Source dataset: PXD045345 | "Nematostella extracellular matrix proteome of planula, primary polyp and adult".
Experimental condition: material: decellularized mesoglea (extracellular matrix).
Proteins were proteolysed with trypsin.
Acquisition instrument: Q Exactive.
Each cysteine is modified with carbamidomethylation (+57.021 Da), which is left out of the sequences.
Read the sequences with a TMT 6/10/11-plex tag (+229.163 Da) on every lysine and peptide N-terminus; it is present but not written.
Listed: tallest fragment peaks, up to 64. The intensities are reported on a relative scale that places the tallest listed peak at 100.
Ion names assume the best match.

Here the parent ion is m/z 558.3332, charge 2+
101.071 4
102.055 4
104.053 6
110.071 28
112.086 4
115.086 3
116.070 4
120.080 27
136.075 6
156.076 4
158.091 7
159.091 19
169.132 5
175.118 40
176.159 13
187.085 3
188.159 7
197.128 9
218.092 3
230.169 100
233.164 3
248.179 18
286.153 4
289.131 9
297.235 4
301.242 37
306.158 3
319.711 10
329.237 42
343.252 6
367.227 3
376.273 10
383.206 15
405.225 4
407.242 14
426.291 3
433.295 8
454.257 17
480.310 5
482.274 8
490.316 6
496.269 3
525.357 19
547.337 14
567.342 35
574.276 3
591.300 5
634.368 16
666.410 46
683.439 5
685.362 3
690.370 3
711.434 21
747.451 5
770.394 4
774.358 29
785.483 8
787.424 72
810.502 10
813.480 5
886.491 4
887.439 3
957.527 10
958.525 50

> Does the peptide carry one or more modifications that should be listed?
No, none.

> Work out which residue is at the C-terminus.
The residue is arginine (R).

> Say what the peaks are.
  104.05 imm M
  112.09 imm R-NH3
  158.09 y1-NH3
  159.09 imm W
  175.12 y1
  230.17 tag ion
  289.13 y2-NH3
  301.24 a1
  306.16 y2
  329.24 b1
  383.21 int. PVW
  405.23 y3
  426.29 b2
  482.27 int. PVWV
  525.36 b3
  574.28 y4-NH3
  591.30 y4
  683.44 a4
  690.37 y5
  711.43 b4
  770.39 y6-NH3
  787.42 y6
  810.50 b5

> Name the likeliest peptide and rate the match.
VPVWVMR [0.99]

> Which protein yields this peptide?
Uroporphyrinogen decarboxylase (NEMVEDRAFT_v1g190553, A7SJQ0), residues 30 to 36.

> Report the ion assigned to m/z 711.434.
m/z 711.434 is identified as b4, representing the first 4 residues (VPVW), charge 1+.